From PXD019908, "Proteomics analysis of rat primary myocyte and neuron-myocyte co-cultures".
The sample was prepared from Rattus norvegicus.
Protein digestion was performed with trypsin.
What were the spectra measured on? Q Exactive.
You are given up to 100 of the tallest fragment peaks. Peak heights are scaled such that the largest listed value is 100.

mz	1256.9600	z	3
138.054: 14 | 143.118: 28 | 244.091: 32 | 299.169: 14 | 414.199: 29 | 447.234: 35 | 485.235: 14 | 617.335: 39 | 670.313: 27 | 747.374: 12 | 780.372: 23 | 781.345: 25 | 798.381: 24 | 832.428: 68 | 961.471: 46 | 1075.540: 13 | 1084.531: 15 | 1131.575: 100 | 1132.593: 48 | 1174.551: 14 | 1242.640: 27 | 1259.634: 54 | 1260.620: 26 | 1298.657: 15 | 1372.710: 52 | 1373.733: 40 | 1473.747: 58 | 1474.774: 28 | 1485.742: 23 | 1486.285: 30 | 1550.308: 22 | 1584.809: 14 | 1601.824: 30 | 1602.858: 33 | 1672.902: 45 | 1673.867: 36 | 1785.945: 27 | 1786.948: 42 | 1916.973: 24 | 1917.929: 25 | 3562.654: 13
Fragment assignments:
| m/z | ion |
|---|---|
| 447.234 | y4+ |
| 617.335 | y6+ +GI |
| 832.428 | y8+ +SQ |
| 961.471 | y9+ +E |
| 1131.575 | y11+ +GL |
| 1259.634 | y12+ +Q |
| 1372.710 | y13+ +L |
| 1473.747 | y14+ +T |
| 1601.824 | y15+ +Q |
| 1785.945 | y17+ +LA |
| 1916.973 | y18+ +M |
| 1485.742 | y29++ |
| 299.169 | b3+ +GLQ |
| 414.199 | b4+ +D |
| 485.235 | b5+ +A |
| 670.313 | b7+ +GQ |
| 798.381 | b9+ +GA |
| 1174.551 | b13+ |
| 1584.809 | y15-NH3+ |
| 780.372 | b9-H2O+ |
| 781.345 | b9-NH3+ |
| 1075.540 | b23-NH3++ |
| 143.118 | a2+ |
| 244.091 | internal-QD |
| 1786.948 | y17+ isotope |
Leading candidate: GLQDAGQGAPAHAGLAELGHMLAQTLQGLESQGINTGR picked at isotope +1
Reliability: 60%
Close rivals: something else (40%)
Neutral mass: 3767.858 Da (M+1 peak)